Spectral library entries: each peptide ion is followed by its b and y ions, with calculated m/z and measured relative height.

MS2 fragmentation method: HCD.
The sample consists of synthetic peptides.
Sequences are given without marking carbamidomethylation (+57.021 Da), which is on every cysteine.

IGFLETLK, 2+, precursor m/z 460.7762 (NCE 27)
ion at 807.461, 100 = y7
ion at 750.440, 30 = y6
ion at 603.371, 18 = y5
ion at 171.113, 15 = b2
ion at 490.287, 11 = y4
ion at 361.245, 6 = y3
ion at 375.723, 6 = y6++
ion at 318.181, 5 = b3
ion at 147.113, 3 = y1
ion at 260.197, 2 = y2
ion at 661.356, 2 = b6

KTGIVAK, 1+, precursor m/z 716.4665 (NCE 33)
ion at 588.372, 100 = y6
ion at 499.324, 94 = b5
ion at 570.361, 78 = b6
ion at 317.218, 66 = y3
ion at 487.324, 60 = y5
ion at 400.255, 59 = b4
ion at 218.150, 33 = y2
ion at 147.113, 20 = y1
ion at 230.150, 13 = b2
ion at 430.302, 13 = y4

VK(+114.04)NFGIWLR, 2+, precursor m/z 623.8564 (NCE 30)
ion at 905.499, 100 = y7
ion at 791.456, 30 = y6
ion at 644.388, 29 = y5
ion at 574.322, 27 = y8++
ion at 474.282, 21 = y3
ion at 175.119, 11 = y1
ion at 342.214, 11 = b2
ion at 456.257, 10 = b3
ion at 288.203, 7 = y2
ion at 1147.637, 5 = y8
ion at 587.366, 4 = y4
ion at 773.430, 4 = b6
ion at 603.325, 3 = b4
ion at 660.346, 1 = b5
ion at 959.510, 1 = b7
ion at 1072.594, 1 = b8

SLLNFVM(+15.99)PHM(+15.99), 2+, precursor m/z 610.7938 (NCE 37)
ion at 400.165, 100 = y3
ion at 201.123, 66 = b2
ion at 303.112, 40 = y2
ion at 646.269, 17 = y5
ion at 547.200, 13 = y4
ion at 793.337, 12 = y6
ion at 907.380, 10 = y7
ion at 314.207, 8 = b3
ion at 166.053, 7 = y1
ion at 575.319, 4 = b5
ion at 428.250, 3 = b4
ion at 1020.464, 3 = y8
ion at 397.172, 1 = y6++

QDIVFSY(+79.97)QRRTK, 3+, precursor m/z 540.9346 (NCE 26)
ion at 583.279, 100 = y8++
ion at 632.814, 62 = y9++
ion at 689.356, 29 = y10++
ion at 509.745, 26 = y7++
ion at 746.869, 14 = y11++
ion at 244.093, 7 = b2
ion at 357.177, 4 = b3
ion at 466.229, 3 = y6++
ion at 147.113, 2 = y1
ion at 690.346, 2 = b6
ion at 737.846, 1 = b11++

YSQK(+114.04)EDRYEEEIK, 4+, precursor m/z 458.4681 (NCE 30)
ion at 605.783, 100 = y9++
ion at 541.262, 81 = y8++
ion at 260.197, 73 = y2
ion at 147.113, 65 = y1
ion at 726.852, 39 = y10++
ion at 556.601, 32 = y12+++
ion at 251.103, 17 = b2
ion at 483.748, 17 = y7++
ion at 518.282, 14 = y4
ion at 389.239, 9 = y3
ion at 379.161, 5 = b3
ion at 647.325, 5 = y5
ion at 511.239, 4 = b7++
ion at 527.590, 3 = y11+++
ion at 324.166, 2 = y5++

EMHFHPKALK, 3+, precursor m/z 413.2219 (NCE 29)
ion at 278.694, 100 = y5++
ion at 556.382, 88 = y5
ion at 147.113, 67 = y1
ion at 489.288, 58 = y8++
ion at 331.234, 42 = y3
ion at 459.329, 38 = y4
ion at 398.149, 26 = b3
ion at 260.197, 22 = y2
ion at 693.441, 20 = y6
ion at 420.758, 18 = y7++
ion at 347.224, 15 = y6++
ion at 546.276, 14 = b9++
ion at 545.218, 11 = b4
ion at 840.509, 9 = y7
ion at 682.277, 7 = b5
ion at 554.808, 6 = y9++
ion at 261.090, 2 = b2

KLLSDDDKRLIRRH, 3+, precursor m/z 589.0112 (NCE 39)
ion at 156.077, 100 = y1
ion at 489.825, 81 = y7++
ion at 547.339, 33 = y8++
ion at 312.178, 30 = y2
ion at 242.186, 26 = b2
ion at 762.424, 22 = y12++
ion at 604.852, 19 = y9++
ion at 818.966, 15 = y13++
ion at 355.270, 11 = b3
ion at 705.882, 11 = y11++
ion at 787.383, 11 = b7

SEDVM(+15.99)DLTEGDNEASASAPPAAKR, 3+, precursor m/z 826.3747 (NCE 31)
ion at 639.394, 100 = y6
ion at 332.109, 61 = b3
ion at 797.463, 35 = y8
ion at 955.532, 30 = y10
ion at 217.082, 23 = b2
ion at 320.200, 22 = y6++
ion at 868.500, 21 = y9
ion at 710.431, 20 = y7
ion at 542.341, 17 = y5
ion at 1026.569, 17 = y11
ion at 175.119, 13 = y1
ion at 836.400, 12 = y17++
ion at 431.177, 10 = b4
ion at 721.355, 7 = y15++
ion at 785.876, 6 = y16++
ion at 950.456, 6 = y19++
ion at 1023.973, 6 = y20++
ion at 578.213, 5 = b5
ion at 693.240, 5 = b6
ion at 806.324, 5 = b7
ion at 892.942, 5 = y18++
ion at 1441.703, 5 = y15
ion at 303.214, 4 = y2
ion at 374.251, 4 = y3
ion at 635.331, 4 = y13++
ion at 1155.612, 4 = y12
ion at 271.674, 3 = y5++
ion at 1269.655, 3 = y13
ion at 355.719, 2 = y7++
ion at 399.235, 2 = y8++
ion at 445.288, 2 = y4
ion at 478.270, 2 = y10++
ion at 907.371, 2 = b8
ion at 1570.746, 2 = y16
ion at 434.754, 1 = y9++
ion at 513.788, 1 = y11++

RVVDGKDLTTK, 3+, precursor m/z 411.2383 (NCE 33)
ion at 470.272, 100 = b4
ion at 577.319, 40 = y5
ion at 527.294, 30 = b5
ion at 147.113, 25 = y1
ion at 248.160, 24 = y2
ion at 385.711, 24 = b7++
ion at 381.721, 21 = y7++
ion at 349.208, 20 = y3
ion at 355.245, 18 = b3
ion at 256.177, 14 = b2
ion at 462.292, 13 = y4
ion at 770.416, 9 = b7
ion at 442.253, 7 = b8++
ion at 655.389, 6 = b6
ion at 353.211, 3 = y6++
ion at 175.108, 2 = y3++
ion at 492.777, 2 = b9++
ion at 543.301, 2 = b10++
ion at 762.436, 2 = y7
ion at 705.414, 1 = y6
ion at 883.500, 1 = b8

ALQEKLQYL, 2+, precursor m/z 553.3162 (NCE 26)
ion at 811.467, 100 = b7
ion at 921.504, 95 = y7
ion at 295.165, 86 = y2
ion at 793.445, 67 = y6
ion at 185.128, 60 = b2
ion at 461.256, 43 = y7++
ion at 132.102, 33 = y1
ion at 974.531, 30 = b8
ion at 664.403, 21 = y5
ion at 313.187, 20 = b3
ion at 683.409, 17 = b6
ion at 487.769, 14 = b8++
ion at 406.237, 12 = b7++
ion at 517.798, 12 = y8++
ion at 442.230, 10 = b4
ion at 570.325, 6 = b5
ion at 423.224, 4 = y3
ion at 536.308, 3 = y4
ion at 342.208, 1 = b6++

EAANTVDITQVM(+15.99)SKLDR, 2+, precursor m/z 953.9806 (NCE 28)
ion at 1093.567, 100 = y9
ion at 1321.678, 90 = y11
ion at 992.519, 40 = y8
ion at 1206.651, 40 = y10
ion at 175.119, 30 = y1
ion at 487.215, 30 = b5
ion at 701.310, 30 = b7
ion at 765.392, 30 = y6
ion at 818.422, 30 = y14++
ion at 853.941, 30 = y15++
ion at 864.461, 30 = y7
ion at 1420.746, 30 = y12
ion at 386.167, 20 = b4
ion at 403.230, 20 = y3
ion at 618.357, 20 = y5

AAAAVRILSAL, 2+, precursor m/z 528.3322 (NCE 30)
ion at 913.583, 100 = y9
ion at 143.081, 77 = b2
ion at 766.493, 74 = b8
ion at 842.546, 63 = y8
ion at 132.102, 60 = y1
ion at 214.119, 59 = b3
ion at 853.525, 57 = b9
ion at 924.562, 57 = b10
ion at 771.509, 56 = y7
ion at 203.139, 49 = y2
ion at 672.440, 36 = y6
ion at 290.171, 27 = y3
ion at 653.409, 23 = b7
ion at 285.156, 22 = b4
ion at 540.325, 14 = b6
ion at 427.266, 9 = b9++
ion at 984.620, 7 = y10
ion at 327.208, 5 = b7++
ion at 384.224, 4 = b5
ion at 383.750, 3 = b8++
ion at 403.255, 3 = y4
ion at 270.666, 1 = b6++